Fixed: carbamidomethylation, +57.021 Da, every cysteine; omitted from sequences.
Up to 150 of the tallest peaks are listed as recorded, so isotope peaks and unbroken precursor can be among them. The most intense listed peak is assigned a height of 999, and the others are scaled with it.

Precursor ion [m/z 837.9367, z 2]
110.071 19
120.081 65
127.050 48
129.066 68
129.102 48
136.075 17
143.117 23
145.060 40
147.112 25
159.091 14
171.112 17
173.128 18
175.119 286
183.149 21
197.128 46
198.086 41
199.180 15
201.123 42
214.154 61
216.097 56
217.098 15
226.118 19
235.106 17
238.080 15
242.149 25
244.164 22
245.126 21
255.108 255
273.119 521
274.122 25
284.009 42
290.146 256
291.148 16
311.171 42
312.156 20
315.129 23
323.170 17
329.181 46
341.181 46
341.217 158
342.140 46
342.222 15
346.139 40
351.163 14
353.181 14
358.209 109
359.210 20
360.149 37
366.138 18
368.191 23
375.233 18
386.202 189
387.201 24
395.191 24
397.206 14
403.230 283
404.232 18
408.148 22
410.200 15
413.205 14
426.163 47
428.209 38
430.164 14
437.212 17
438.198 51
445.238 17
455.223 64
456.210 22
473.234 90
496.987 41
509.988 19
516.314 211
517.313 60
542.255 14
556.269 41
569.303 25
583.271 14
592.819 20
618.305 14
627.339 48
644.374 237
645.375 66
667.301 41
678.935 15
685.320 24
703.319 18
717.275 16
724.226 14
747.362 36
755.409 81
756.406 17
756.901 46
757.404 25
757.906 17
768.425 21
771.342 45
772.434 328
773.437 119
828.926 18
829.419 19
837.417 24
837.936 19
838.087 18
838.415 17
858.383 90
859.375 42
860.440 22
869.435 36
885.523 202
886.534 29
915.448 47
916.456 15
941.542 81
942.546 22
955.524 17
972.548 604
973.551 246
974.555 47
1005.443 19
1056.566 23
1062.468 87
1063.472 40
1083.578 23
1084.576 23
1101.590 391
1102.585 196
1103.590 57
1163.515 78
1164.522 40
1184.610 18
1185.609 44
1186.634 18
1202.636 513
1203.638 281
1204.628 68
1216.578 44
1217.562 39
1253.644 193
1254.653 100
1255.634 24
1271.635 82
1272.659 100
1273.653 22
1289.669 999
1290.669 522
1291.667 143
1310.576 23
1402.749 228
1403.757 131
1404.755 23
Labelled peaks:
175.119	y1 +R
290.146	y2 +D
403.230	y3 +L
516.314	y4 +L
644.374	y5 +Q
772.434	y6 +Q
885.523	y7 +L
972.548	y8 +S
1101.590	y9 +E
1202.636	y10 +T
1289.669	y11 +S
1402.749	y12 +L
145.060	b2 +GS
273.119	b3 +Q
386.202	b4 +L
473.234	b5 +S
703.319	b7 +TE
627.339	y5-NH3
755.409	y6-NH3
955.524	y8-NH3
1083.578	y9-H2O
1185.609	y10-NH3
592.819	y10-H2O++
756.901	y13-H2O++
127.050	b2-H2O
255.108	b3-H2O
368.191	b4-H2O
455.223	b5-H2O
456.210	b5-NH3
556.269	b6-H2O
685.320	b7-H2O
245.126	a3
358.209	a4
445.238	a5
828.926	precursor-H2O++
837.936	precursor++
173.128	int(LS-CO)
198.086	int(SQ-H2O)
201.123	int(LS)
214.154	int(QL-CO)
216.097	int(SQ)
242.149	int(QL)
311.171	int(SQL-H2O)
329.181	int(SQL)
217.098	int(SQ) isotope
274.122	b3 isotope
291.148	y2 isotope
359.210	a4 isotope
404.232	y3 isotope
517.313	y4 isotope
645.375	y5 isotope
756.406	y6-NH3 isotope
757.404	y13-H2O++ isotope
757.906	y13-H2O++ 2nd isotope
773.437	y6 isotope
886.534	y7 isotope
973.551	y8 isotope
974.555	y8 2nd isotope
1084.576	y9-H2O isotope
1102.585	y9 isotope
1103.590	y9 2nd isotope
1203.638	y10 isotope
1290.669	y11 isotope
1291.667	y11 2nd isotope
1403.757	y12 isotope
1404.755	y12 2nd isotope
Likeliest peptide: GSQLSTESLQQLLDR
Match confidence: 99%
Not ruled out: none in contention
Formula: C69H119N21O27
Theoretical neutral mass: 1673.8584 Da
Precursor error: +0.3 ppm
Matched intensity: 74%
Bond coverage: 13 of 14
Protein: Testis-specific serine kinase substrate (TSKS, Q9UJT2)
Organism: Homo sapiens
Stretches of unproven order: G1-S2

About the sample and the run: The sample originates from Homo sapiens. Precursors were fragmented using HCD.